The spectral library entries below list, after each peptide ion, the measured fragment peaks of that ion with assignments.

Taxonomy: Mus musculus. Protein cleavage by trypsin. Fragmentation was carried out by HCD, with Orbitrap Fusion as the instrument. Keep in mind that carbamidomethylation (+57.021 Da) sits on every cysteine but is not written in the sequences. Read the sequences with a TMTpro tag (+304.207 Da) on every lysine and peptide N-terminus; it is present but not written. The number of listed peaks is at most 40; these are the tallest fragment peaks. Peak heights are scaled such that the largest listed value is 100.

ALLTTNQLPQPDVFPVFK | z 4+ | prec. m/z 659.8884
101.07 13 immonium Q
120.08 45 immonium F
169.13 33 internal-PV-CO
173.50 55
197.13 25 internal-PV
213.09 39 internal-PD
226.12 50 internal-PQ
230.17 11
297.09 12
305.22 12 whole tag
312.16 40 internal-PDV
343.23 11
376.25 20 b1
384.75 12
393.76 15
397.76 22 y4 2+
418.30 14
431.23 14
438.20 14 internal-PQPD
450.78 11
451.32 67 y1
489.34 53 b2
523.81 32
537.27 17 internal-PQPDV
598.39 100 y2
602.42 69 b3
618.42 26
684.34 23 internal-PQPDVF
685.46 20 b4-H2O
697.46 23 y3
703.47 43 b4
727.51 14
786.51 12 b5-H2O
794.51 94 y4
804.52 17 b5
918.56 23 b6
941.58 16 y5
1046.62 30 b7
1159.70 37 b8
1252.73 14 y8
Confidence in the match: 0.99